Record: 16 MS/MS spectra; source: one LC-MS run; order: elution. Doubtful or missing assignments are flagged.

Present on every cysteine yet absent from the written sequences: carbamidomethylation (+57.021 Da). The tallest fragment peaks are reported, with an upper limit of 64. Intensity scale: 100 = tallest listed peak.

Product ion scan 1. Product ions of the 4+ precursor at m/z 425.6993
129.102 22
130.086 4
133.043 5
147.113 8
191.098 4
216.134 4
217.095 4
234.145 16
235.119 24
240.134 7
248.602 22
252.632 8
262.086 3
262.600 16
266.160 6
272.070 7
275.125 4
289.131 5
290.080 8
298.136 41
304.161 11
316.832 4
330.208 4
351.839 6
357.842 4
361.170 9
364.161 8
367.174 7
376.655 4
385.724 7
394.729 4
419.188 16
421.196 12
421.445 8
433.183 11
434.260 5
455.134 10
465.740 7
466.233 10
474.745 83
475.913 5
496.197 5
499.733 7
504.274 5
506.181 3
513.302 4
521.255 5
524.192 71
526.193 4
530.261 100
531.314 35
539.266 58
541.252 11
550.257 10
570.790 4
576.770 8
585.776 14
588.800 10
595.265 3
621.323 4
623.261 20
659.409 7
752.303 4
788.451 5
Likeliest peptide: PHECVECEKPSISK
ID confidence: secure, 99%
Calculated mass: 1698.7705 Da
Error: -1.4 ppm
Intensity explained: 72%
What each peak is:
ion	m/z
y1-H2O	129.102
y1-NH3	130.086
imm C(cam)	133.043
y1	147.113
y2-H2O	216.134
y2	234.145
b2	235.119
EC-CO internal	262.086
b4++	262.600
y5++	266.160
EC-H2O internal	272.070
EC internal	290.080
y8+++	316.832
y6++	330.208
b3	364.161
y12++++	367.174
b6++	376.655
y7-H2O++	385.724
y7++	394.729
precursor-H2O++++	421.196
precursor-NH3++++	421.445
y4	434.260
y8-H2O++	465.740
y8-NH3++	466.233
y8++	474.745
a4	496.197
b4-H2O	506.181
y5-H2O	513.302
b4	524.192
y9-H2O++	530.261
y5	531.314
y9++	539.266
y10++	588.800
a5	595.265
b5	623.261
y6	659.409
b6	752.303
y7	788.451

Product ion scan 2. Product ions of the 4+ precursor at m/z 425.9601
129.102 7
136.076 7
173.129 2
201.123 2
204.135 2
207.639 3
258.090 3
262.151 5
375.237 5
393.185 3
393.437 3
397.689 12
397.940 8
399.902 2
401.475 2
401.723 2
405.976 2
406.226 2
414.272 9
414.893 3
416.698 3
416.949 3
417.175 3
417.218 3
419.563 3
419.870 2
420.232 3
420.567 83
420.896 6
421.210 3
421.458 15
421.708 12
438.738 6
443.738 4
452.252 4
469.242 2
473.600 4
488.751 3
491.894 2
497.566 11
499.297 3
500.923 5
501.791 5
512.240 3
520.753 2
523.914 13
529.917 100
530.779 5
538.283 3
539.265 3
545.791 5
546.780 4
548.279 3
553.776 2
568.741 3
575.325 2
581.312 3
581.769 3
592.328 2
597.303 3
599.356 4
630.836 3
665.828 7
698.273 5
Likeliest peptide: LPCHTSELRTMNNK
ID confidence: probable, 90%
Calculated mass: 1699.8134 Da
Error: -1.2 ppm
Intensity explained: 42%
What each peak is:
ion	m/z
y1-H2O	129.102
y13++++	397.689
y13++++ isotope	397.940
precursor-H2O++++	421.458
precursor-NH3++++	421.708
y7++	438.738
y12+++	497.566
y13+++	529.917
b9-NH3++	539.265
y9++	546.780
y10++	597.303
y11++	665.828

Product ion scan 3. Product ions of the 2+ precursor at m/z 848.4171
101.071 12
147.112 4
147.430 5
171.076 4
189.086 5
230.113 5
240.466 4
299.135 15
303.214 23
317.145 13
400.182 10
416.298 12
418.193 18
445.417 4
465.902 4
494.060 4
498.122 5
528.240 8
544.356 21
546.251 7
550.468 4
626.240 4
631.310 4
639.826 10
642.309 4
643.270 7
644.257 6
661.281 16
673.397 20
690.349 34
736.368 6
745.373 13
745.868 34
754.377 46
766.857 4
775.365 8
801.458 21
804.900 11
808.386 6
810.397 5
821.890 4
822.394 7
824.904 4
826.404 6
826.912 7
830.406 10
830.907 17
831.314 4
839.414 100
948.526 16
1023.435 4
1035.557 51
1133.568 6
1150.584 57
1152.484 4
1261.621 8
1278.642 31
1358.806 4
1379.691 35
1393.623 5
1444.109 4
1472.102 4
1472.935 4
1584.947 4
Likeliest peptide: STQTQDSFQEQIRK
ID confidence: secure, 99%
Calculated mass: 1694.8224 Da
Error: -1.6 ppm
Intensity explained: 84%
What each peak is:
ion	m/z
imm Q	101.071
y1	147.112
b2-H2O	171.076
b2	189.086
TQ internal	230.113
b3-H2O	299.135
y2	303.214
b3	317.145
b4-H2O	400.182
y3	416.298
b4	418.193
b5-H2O	528.240
y4	544.356
b5	546.251
y10-NH3++	631.310
y10++	639.826
b6-H2O	643.270
b6-NH3	644.257
b6	661.281
y5	673.397
y11++	690.349
y12-H2O++	745.373
y12-NH3++	745.868
y12++	754.377
b13-NH3++	766.857
b13++	775.365
y6	801.458
y13++	804.900
precursor-H2O++	839.414
y7	948.526
b9	1023.435
y8	1035.557
y9-NH3	1133.568
y9	1150.584
b10	1152.484
y10-NH3	1261.621
y10	1278.642
y11	1379.691
b12	1393.623

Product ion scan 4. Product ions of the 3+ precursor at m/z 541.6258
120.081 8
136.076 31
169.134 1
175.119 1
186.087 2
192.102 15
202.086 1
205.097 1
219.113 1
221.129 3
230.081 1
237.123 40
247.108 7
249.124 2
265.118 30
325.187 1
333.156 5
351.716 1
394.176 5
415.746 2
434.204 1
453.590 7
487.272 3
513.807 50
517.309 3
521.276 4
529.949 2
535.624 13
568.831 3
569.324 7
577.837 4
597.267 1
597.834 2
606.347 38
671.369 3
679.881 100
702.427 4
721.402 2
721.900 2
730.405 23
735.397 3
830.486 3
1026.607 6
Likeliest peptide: YTFGQPVQGKTQIR
ID confidence: secure, 99%
Calculated mass: 1621.8576 Da
Error: -1.3 ppm
Intensity explained: 93%
What each peak is:
ion	m/z
imm F	120.081
imm Y	136.076
y1	175.119
GQ internal	186.087
FG internal	205.097
TF-CO internal	221.129
a2	237.123
b2-H2O	247.108
TF internal	249.124
b2	265.118
QPV internal	325.187
FGQ internal	333.156
y6++	351.716
b3-H2O	394.176
y7++	415.746
TFGQ internal	434.204
y12+++	453.590
y13+++	487.272
y9++	513.807
y4	517.309
precursor-H2O+++	535.624
y10-H2O++	568.831
y10-NH3++	569.324
y10++	577.837
b5	597.267
y11-NH3++	597.834
y11++	606.347
y12-NH3++	671.369
y12++	679.881
y6	702.427
y13-H2O++	721.402
y13-H2O++ isotope	721.900
y13++	730.405
y7	830.486
y9	1026.607

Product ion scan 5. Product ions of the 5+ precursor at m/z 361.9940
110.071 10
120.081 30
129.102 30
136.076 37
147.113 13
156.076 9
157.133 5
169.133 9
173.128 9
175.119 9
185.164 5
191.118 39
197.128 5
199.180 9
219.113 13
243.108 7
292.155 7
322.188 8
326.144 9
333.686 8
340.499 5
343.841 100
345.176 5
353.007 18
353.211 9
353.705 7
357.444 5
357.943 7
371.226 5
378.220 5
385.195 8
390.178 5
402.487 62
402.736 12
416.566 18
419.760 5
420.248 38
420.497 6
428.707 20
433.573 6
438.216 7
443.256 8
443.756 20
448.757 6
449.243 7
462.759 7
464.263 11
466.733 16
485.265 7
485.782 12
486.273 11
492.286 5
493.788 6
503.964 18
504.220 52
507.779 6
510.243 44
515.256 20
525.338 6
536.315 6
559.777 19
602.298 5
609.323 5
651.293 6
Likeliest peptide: YSKPVLVYSWHRDR
ID confidence: probable, 90%
Calculated mass: 1804.9373 Da
Error: -2.0 ppm
Intensity explained: 17%
What each peak is:
ion	m/z
imm H	110.071
imm Y	136.076
y1	175.119
y4++	292.155
y7+++	340.499
y5++	385.195
y6++	428.707
y7++	510.243
y8++	559.777

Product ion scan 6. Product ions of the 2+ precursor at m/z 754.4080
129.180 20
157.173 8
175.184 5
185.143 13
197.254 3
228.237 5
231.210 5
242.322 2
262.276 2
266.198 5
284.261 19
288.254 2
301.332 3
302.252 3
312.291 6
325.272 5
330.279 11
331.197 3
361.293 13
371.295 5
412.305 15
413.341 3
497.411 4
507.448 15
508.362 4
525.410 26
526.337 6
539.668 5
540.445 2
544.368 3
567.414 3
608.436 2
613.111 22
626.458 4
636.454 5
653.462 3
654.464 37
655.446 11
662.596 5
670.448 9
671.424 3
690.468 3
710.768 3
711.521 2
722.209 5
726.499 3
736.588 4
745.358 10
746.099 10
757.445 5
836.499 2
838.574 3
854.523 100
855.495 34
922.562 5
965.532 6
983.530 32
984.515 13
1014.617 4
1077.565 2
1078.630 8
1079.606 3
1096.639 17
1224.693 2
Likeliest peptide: SPVKLEPSPPDVSR
ID confidence: uncertain, 60%
What each peak is: none made

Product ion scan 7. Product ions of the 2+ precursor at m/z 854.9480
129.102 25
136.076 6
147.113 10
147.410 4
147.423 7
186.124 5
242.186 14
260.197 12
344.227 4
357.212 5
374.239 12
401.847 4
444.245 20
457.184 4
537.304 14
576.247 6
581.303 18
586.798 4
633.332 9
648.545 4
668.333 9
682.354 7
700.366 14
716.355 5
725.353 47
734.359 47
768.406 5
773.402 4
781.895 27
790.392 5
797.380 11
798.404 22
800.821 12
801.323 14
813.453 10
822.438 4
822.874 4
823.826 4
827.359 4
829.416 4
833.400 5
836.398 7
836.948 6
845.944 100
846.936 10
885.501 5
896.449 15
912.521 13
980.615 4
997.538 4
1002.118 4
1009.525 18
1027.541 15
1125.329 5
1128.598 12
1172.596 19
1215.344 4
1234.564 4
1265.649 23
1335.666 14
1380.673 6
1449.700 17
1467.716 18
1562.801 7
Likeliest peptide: LKSDHTDVLYYNIK
ID confidence: secure, 99%
Calculated mass: 1707.8832 Da
Error: -1.0 ppm
Intensity explained: 80%
What each peak is:
ion	m/z
y1-H2O	129.102
imm Y	136.076
y1	147.113
b2	242.186
y2	260.197
y3-NH3	357.212
y3	374.239
b4	444.245
y4	537.304
b5	581.303
b10++	586.798
y10++	633.332
b11++	668.333
b6	682.354
y5	700.366
b12-H2O++	716.355
b12++	725.353
y12++	734.359
b13++	781.895
b7	797.380
y13++	798.404
y6	813.453
precursor-H2O++	845.944
b8	896.449
y7	912.521
b9	1009.525
y8	1027.541
y9	1128.598
b10	1172.596
y10	1265.649
b11	1335.666
y11	1380.673
b12	1449.700
y12	1467.716
b13	1562.801

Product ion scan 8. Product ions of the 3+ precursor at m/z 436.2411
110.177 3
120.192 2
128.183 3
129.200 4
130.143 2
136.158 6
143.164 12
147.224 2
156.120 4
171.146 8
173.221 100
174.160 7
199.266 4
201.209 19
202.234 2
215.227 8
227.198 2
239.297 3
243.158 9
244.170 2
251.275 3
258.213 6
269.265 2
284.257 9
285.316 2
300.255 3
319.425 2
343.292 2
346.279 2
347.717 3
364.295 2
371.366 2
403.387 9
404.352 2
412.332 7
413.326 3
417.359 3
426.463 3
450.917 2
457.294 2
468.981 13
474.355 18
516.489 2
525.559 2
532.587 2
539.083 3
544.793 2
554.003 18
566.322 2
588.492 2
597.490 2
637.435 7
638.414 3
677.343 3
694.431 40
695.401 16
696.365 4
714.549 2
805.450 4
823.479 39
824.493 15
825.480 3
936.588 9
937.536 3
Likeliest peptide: SLGLIEGYGGRGK
ID confidence: uncertain, 60%
What each peak is:
ion	m/z
y11-H2O++	544.793
y7-NH3	677.343

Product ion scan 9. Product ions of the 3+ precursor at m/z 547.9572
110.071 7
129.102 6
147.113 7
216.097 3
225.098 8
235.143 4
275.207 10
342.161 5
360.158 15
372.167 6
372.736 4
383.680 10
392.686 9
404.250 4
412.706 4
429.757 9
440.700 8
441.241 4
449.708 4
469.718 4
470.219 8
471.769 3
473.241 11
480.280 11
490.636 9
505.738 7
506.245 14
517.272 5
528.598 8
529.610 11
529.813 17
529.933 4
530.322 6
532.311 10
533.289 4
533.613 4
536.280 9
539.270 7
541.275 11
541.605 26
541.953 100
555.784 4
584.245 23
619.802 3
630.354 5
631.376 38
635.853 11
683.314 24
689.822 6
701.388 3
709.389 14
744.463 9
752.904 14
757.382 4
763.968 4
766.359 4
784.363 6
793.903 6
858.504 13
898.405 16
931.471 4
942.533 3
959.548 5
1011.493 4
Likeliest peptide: HSFPDVTNIVQEKK
ID confidence: secure, 99%
Calculated mass: 1640.8522 Da
Error: -1.5 ppm
Intensity explained: 72%
What each peak is:
ion	m/z
imm H	110.071
y1-H2O	129.102
y1	147.113
TN internal	216.097
b2	225.098
y2	275.207
b6++	342.161
FPD internal	360.158
b3	372.167
y6++	372.736
b7-H2O++	383.680
b7++	392.686
y3	404.250
y7++	429.757
b8-H2O++	440.700
b8++	449.708
y8-NH3++	471.769
y8++	480.280
b9++	506.245
y9++	529.813
y4	532.311
precursor-H2O+++	541.953
b10++	555.784
b5	584.245
y5	631.376
y11++	635.853
b6	683.314
y12++	709.389
y6	744.463
y13++	752.904
b7-H2O	766.359
b7	784.363
y7	858.504
b8	898.405
y8-NH3	942.533
y8	959.548
b9	1011.493

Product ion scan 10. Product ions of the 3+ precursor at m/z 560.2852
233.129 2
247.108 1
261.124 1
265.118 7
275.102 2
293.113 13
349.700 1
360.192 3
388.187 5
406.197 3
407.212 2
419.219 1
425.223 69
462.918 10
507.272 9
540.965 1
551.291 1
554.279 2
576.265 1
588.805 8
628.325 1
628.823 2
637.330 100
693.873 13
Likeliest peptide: EYLPYSLDNPSKPR
ID confidence: probable, 90%
Calculated mass: 1677.8362 Da
Error: -1.5 ppm
Intensity explained: 97%
What each peak is:
ion	m/z
PY-CO internal	233.129
PY internal	261.124
a2	265.118
b2-H2O	275.102
b2	293.113
y6++	349.700
b3-H2O	388.187
b3	406.197
y7++	407.212
y11+++	425.223
y12+++	462.918
y9++	507.272
precursor-H2O+++	554.279
PYSLD internal	576.265
y10++	588.805
y11-H2O++	628.325
y11-NH3++	628.823
y11++	637.330
y12++	693.873

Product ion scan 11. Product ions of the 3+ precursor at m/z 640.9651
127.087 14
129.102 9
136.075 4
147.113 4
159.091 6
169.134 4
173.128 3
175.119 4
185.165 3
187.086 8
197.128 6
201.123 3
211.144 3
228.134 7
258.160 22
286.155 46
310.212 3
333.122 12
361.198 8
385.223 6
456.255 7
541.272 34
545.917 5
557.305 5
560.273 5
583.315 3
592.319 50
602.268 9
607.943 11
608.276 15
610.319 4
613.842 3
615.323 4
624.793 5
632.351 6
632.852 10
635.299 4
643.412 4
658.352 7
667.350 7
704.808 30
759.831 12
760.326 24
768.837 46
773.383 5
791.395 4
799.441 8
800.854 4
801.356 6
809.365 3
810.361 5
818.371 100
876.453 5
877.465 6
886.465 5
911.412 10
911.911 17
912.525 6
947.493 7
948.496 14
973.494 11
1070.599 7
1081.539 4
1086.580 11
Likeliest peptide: VWVQCENENCLKWR
ID confidence: secure, 99%
Calculated mass: 1919.8771 Da
Error: -1.9 ppm
Intensity explained: 53%
What each peak is:
ion	m/z
imm W	159.091
y1	175.119
VQ internal	228.134
a2	258.160
b2	286.155
y2	361.198
b3	385.223
y12+++	545.917
y8++	560.273
y13+++	607.943
y13+++ isotope	608.276
y9++	624.793
y10++	704.808
y11-H2O++	759.831
y11-NH3++	760.326
y11++	768.837
y12-H2O++	809.365
y12++	818.371
y6	876.453
y13++	911.412
y13++ isotope	911.911

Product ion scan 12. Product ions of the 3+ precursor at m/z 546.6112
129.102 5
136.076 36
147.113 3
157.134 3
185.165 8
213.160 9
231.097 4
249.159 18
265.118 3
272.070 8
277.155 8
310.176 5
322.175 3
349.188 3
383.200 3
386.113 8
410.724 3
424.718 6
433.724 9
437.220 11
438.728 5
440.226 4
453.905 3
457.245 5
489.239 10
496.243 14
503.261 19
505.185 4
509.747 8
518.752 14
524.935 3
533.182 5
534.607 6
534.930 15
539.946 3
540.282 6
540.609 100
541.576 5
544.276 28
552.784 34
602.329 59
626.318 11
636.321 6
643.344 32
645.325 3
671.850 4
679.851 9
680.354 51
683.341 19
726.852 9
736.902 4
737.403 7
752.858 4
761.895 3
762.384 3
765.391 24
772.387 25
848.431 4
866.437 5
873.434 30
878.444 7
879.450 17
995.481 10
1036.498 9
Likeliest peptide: KGYPGVYTEVSFYK
ID confidence: secure, 99%
Calculated mass: 1636.8137 Da
Error: -1.2 ppm
Intensity explained: 64%
What each peak is:
ion	m/z
y1-H2O	129.102
imm Y	136.076
y1	147.113
TE internal	231.097
YT internal	265.118
y2	310.176
y5++	322.175
b3	349.188
b7++	383.200
b8-H2O++	424.718
b8++	433.724
y7++	437.220
y3	457.245
b9-H2O++	489.239
b5	503.261
y8-H2O++	509.747
y8++	518.752
precursor-H2O+++	540.609
y4	544.276
b6	602.329
y5-NH3	626.318
y11-H2O++	636.321
y5	643.344
y11++	645.325
y12++	726.852
a7	737.403
b7	765.391
y6	772.387
b8-H2O	848.431
b8	866.437
y7	873.434
b9	995.481
y8	1036.498

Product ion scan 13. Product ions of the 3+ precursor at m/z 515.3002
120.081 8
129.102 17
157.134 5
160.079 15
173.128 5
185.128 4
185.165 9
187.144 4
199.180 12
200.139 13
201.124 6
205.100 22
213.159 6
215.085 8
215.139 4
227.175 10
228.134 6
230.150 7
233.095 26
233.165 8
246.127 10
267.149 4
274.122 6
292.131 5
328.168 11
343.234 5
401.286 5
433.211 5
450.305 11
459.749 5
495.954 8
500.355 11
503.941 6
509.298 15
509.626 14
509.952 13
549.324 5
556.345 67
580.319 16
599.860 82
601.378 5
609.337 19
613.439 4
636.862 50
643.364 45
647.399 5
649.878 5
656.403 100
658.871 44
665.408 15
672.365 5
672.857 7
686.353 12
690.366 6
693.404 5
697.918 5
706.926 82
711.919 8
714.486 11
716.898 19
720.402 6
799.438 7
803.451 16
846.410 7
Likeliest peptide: MTISPDGKTLVILR
ID confidence: secure, 99%
Calculated mass: 1542.8803 Da
Error: -1.0 ppm
Intensity explained: 56%
What each peak is:
ion	m/z
IS-CO internal	173.128
LV-CO internal	185.165
TI-CO internal	187.144
IL-CO internal	199.180
IS internal	201.124
a2	205.100
LV internal	213.159
b2-H2O	215.085
TI internal	215.139
IL internal	227.175
KT internal	230.150
b2	233.095
b3-H2O	328.168
KTL internal	343.234
y3	401.286
b4	433.211
y8++	450.305
y4	500.355
precursor-H2O+++	509.298
precursor-NH3+++	509.626
y10++	556.345
y11++	599.860
y5	613.439
y12-H2O++	647.399
y12++	656.403
y13-H2O++	697.918
y13++	706.926
y6	714.486

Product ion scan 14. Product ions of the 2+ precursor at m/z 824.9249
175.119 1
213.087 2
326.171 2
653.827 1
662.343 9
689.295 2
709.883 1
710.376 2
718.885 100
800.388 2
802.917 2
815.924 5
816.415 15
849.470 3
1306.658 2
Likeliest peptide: PDIPTFEGLSFRNR
ID confidence: probable, 90%
Calculated mass: 1647.8369 Da
Error: -1.0 ppm
Intensity explained: 97%
What each peak is:
ion	m/z
y1	175.119
b2	213.087
b3	326.171
y11-NH3++	653.827
y11++	662.343
y12-H2O++	709.883
y12-NH3++	710.376
y12++	718.885
b7	800.388
precursor-H2O++	815.924
precursor-NH3++	816.415
y7	849.470
y11-NH3	1306.658

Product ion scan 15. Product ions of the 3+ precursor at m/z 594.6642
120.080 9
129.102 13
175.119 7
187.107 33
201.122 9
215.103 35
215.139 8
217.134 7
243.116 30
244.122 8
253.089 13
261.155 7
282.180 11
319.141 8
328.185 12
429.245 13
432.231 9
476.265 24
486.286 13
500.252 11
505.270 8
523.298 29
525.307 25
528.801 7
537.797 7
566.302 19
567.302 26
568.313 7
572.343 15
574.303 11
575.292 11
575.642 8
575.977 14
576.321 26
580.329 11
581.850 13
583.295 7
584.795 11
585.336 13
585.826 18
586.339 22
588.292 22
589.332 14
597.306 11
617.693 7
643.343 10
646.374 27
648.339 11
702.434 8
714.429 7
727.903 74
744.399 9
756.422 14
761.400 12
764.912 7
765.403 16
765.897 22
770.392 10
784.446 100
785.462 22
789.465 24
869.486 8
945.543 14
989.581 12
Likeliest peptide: DVLYELLQYIKTQR
ID confidence: probable, 90%
Calculated mass: 1780.9723 Da
Error: -0.9 ppm
Intensity explained: 34%
What each peak is:
ion	m/z
y1	175.119
a2	187.107
b2	215.103
b3	328.185
y12+++	523.298
y8++	525.307
y9++	581.850
y10++	646.374
y11++	727.903
y12++	784.446

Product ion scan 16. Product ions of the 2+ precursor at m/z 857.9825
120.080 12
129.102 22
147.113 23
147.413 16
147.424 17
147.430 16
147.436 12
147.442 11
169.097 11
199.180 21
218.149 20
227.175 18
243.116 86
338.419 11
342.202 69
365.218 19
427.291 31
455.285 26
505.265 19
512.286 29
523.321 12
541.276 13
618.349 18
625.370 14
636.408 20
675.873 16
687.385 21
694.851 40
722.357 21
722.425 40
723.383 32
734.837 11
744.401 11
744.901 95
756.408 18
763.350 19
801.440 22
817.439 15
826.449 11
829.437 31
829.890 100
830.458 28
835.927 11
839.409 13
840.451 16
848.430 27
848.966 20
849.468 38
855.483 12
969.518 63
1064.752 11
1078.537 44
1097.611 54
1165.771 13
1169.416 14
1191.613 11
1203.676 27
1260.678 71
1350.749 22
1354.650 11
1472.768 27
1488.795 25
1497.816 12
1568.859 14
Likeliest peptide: LIDIYKNVMLFFAK
ID confidence: secure, 99%
Calculated mass: 1713.9528 Da
Error: -1.4 ppm
Intensity explained: 52%
What each peak is:
ion	m/z
imm F	120.080
y1-H2O	129.102
y1	147.113
a2	199.180
y2	218.149
b2	227.175
b3	342.202
y3	365.218
a4	427.291
b4	455.285
IDIY internal	505.265
y4	512.286
b5	618.349
y5	625.370
b11++	675.873
y11++	687.385
y12++	744.901
y6	756.408
y13++	801.440
precursor-NH3++	849.468
y7	855.483
y8	969.518
y9	1097.611
b10	1203.676
y10	1260.678
b11	1350.749
y12	1488.795
b12	1497.816
b13	1568.859

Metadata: The sample: run type: standard. Precursors were fragmented using HCD. The sample consists of synthetic peptides.